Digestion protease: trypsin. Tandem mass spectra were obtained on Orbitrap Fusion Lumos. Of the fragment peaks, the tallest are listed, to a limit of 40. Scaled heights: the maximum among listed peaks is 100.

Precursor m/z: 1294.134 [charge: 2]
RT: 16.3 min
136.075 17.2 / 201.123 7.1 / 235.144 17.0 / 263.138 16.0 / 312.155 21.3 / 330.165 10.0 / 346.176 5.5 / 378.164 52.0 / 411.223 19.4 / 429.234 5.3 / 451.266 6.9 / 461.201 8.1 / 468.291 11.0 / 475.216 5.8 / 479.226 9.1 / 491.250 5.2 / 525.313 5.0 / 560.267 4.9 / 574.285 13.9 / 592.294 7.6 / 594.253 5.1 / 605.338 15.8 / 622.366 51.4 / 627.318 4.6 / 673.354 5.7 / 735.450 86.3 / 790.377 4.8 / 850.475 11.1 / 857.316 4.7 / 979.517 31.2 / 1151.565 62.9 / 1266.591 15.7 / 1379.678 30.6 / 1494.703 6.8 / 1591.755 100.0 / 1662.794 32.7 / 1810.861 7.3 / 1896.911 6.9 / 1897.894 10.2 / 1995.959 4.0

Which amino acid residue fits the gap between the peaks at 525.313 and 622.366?
Taking the difference yields 97.053, in agreement with proline (P), residue mass 97.053.

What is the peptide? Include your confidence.
YVDLTVSFAPDIDGDEDLPGPPVR
Confidence in the match: 99%

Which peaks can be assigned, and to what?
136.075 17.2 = imm Y / 201.123 7.1 = internal TV / 235.144 17.0 = a2 / 263.138 16.0 = b2 / 312.155 21.3 = internal DLT-H2O / 330.165 10.0 = internal DLT / 346.176 5.5 = none / 378.164 52.0 = b3 / 411.223 19.4 = none / 429.234 5.3 = internal VDLT / 451.266 6.9 = y4-NH3 / 461.201 8.1 = none / 468.291 11.0 = y4 / 475.216 5.8 = none / 479.226 9.1 = none / 491.250 5.2 = b4 / 525.313 5.0 = y5 / 560.267 4.9 = none / 574.285 13.9 = b5-H2O / 592.294 7.6 = b5 / 594.253 5.1 = none / 605.338 15.8 = y6-NH3 / 622.366 51.4 = y6 / 627.318 4.6 = none / 673.354 5.7 = b6-H2O / 735.450 86.3 = y7 / 790.377 4.8 = none / 850.475 11.1 = y8 / 857.316 4.7 = none / 979.517 31.2 = y9 / 1151.565 62.9 = y11 / 1266.591 15.7 = y12 / 1379.678 30.6 = y13 / 1494.703 6.8 = y14 / 1591.755 100.0 = y15 / 1662.794 32.7 = y16 / 1810.861 7.3 = none / 1896.911 6.9 = none / 1897.894 10.2 = none / 1995.959 4.0 = y19

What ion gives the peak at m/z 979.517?
Peak m/z 979.517 -> y9: the last 9 residues (EDLPGPPVR), charge 1+.